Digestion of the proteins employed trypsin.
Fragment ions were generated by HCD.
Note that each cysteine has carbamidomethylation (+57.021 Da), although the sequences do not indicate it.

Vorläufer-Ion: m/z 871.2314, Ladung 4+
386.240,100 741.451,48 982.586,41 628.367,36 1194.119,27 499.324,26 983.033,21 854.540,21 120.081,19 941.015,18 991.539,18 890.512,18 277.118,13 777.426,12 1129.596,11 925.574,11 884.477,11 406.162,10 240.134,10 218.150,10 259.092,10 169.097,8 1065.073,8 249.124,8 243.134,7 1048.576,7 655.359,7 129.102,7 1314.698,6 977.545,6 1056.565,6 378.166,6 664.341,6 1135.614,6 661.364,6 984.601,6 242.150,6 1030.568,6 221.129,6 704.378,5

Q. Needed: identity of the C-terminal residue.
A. Lysine [K].

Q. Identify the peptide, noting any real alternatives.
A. AVIEHNLLSASKLYNNITFEELGALLEIPAAK, 99%

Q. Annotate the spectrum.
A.
- 218.150: y2
- 386.240: y4
- 499.324: y5
- 628.367: y6
- 741.451: y7
- 854.540: y8
- 925.574: y9
- 982.586: y10
- 664.341: b6
- 777.426: b7
- 890.512: b8
- 977.545: b9
- 1048.576: b10
- 1135.614: b11
- 884.477: b16^2
- 941.015: b17^2
- 991.539: b18^2
- 661.364: b18^3
- 1065.073: b19^2
- 1129.596: b20^2
- 1194.119: b21^2
- 1314.698: b24^2
- 129.102: y1-H2O
- 1030.568: b10-H2O
- 983.033: b18-NH3^2
- 1056.565: b19-NH3^2
- 169.097: PA internal
- 221.129: TF-CO internal
- 240.134: PAA internal
- 242.150: LGA internal
- 243.134: IE internal
- 249.124: TF internal
- 259.092: EE internal
- 277.118: FE internal
- 378.166: TFE internal
- 406.162: FEE internal
- 120.081: imm. F

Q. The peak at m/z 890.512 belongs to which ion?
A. Peak at m/z 890.512, assigned b8: the first 8 residues (AVIEHNLL), charge 1+.

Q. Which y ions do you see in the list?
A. y2, y4, y5, y6, y7, y8, y9 and y10.